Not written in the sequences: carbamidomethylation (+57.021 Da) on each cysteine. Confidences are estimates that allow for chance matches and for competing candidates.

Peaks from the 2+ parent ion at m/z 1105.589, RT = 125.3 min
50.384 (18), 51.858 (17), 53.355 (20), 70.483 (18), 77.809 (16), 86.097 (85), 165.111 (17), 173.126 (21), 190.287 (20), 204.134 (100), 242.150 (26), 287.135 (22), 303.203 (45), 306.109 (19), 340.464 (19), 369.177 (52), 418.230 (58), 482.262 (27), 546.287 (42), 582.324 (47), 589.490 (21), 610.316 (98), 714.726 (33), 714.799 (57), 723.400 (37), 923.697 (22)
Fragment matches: immonium L/I 86.097 | y2 204.134 | b3 242.150 | y3 303.203 | int. PDGV 369.177 | y4 418.230 | int. PDGVI 482.262 | y5 546.287 | a7 582.324 | b7 610.316 | b8 723.400
Top hit: AGIPDGVINVITTDANLQDVGK
Probability: 0.90
Alternative assignments: none found
Mods: none
Calculated monoisotopic mass: 2209.1590 Da
Bond coverage: 7 of 21
Protein: succinate-semialdehyde dehydrogenase [NAD(P)(+)] (CNAG_01027, J9VTS1)
Position in protein: 271-292
Species: Cryptococcus neoformans
Residues whose order the peaks leave open: A1-I3, P4-V7, N9-L17, G21-K22

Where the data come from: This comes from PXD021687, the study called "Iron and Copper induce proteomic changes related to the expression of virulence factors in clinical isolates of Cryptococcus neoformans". Sample origin: Cryptococcus neoformans VNI. Digestion of the proteins employed trypsin. The instrument was Q Exactive HF.